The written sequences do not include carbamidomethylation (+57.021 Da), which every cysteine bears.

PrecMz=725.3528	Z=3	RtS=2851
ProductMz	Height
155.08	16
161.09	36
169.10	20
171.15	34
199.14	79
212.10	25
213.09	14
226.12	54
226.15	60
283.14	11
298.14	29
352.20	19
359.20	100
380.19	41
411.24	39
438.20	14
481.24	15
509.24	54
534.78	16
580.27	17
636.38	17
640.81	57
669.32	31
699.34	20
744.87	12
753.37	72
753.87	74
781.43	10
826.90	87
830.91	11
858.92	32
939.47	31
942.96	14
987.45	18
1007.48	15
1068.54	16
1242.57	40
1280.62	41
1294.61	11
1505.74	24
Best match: ARKPAAGEGETPDPQPGGPAEAA, probability 0.90
Mods: none
Elemental formula: C91H144N28O34
Calculated mass: 2173.0400 Da
Error: -1.6 ppm
Intensity explained: 50%
Source protein: DUF4167 domain-containing protein (SPO2459, Q5LQM9)
Precursor neutral mass: 2173.037 Da
Cleavage: one end was not made by the enzyme
Order not fixed by the main ion series: A1-E8, G9-T11, P12-D13, P14-Q15, P16-G18, P19-A20
Assignments: 161.09 is y(2)+, 669.32 is y(8)+, 781.43 is b(8)+, 1068.54 is b(11)+, 534.78 is b(11)++, 1280.62 is b(13)+, 640.81 is b(13)++, 1505.74 is b(15)+, 753.37 is b(15)++, 858.92 is b(18)++, 942.96 is b(20)++, 1007.48 is b(21)++, 212.10 is internal-PGG, 226.12 is internal-GPA, 283.14 is internal-QPG, 298.14 is internal-PAE, 380.19 is internal-PQPG, 438.20 is internal-PDPQ, 509.24 is internal-PGGPAE, 753.87 is b(15)++ isotope

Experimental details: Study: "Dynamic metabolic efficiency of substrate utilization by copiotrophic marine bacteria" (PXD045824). Organisms in this study: Alteromonas macleodii and Ruegeria pomeroyi DSS-3. Sample details: strain: DSS-3; material: cells; medium: acetate. Proteins were proteolysed with trypsin. Spectra from Orbitrap Fusion.